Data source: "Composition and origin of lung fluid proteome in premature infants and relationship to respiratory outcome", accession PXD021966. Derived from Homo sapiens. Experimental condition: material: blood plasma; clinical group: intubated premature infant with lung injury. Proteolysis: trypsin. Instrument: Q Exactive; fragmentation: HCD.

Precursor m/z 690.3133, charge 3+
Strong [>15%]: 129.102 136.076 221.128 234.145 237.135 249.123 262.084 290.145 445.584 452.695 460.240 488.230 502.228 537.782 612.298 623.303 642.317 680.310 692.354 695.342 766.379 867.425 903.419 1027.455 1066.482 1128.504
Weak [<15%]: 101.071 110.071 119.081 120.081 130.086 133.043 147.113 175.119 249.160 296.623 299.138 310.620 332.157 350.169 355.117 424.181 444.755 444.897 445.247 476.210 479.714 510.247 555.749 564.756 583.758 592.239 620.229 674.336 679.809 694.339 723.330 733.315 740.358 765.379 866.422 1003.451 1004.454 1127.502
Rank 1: C(cam)H(cam)AGHLNGVYYQGGTYSK
P(correct): 65%
Lower-ranked matches: (cam)-C(cam)HAGHLNGVYYQGGTYSK (10%)
These differ only in where the modification sits.
Fragment ions (top candidate):
147.113: y(1)
234.145: y(2)
612.298: y(6)
740.358: y(7)
903.419: y(8)
1066.482: y(9)
355.117: b(2)
620.229: b(5)
310.620: b(5)^2
733.315: b(6)
424.181: b(7)^2
452.695: b(8)^2
1003.451: b(9)
502.228: b(9)^2
583.758: b(10)^2
129.102: y(1)-H2O
130.086: y(1)-NH3
723.330: y(7)-NH3
133.043: a(1)
592.239: a(5)
101.071: imm Q
110.071: imm H
136.076: imm Y
1004.454: b(9)+i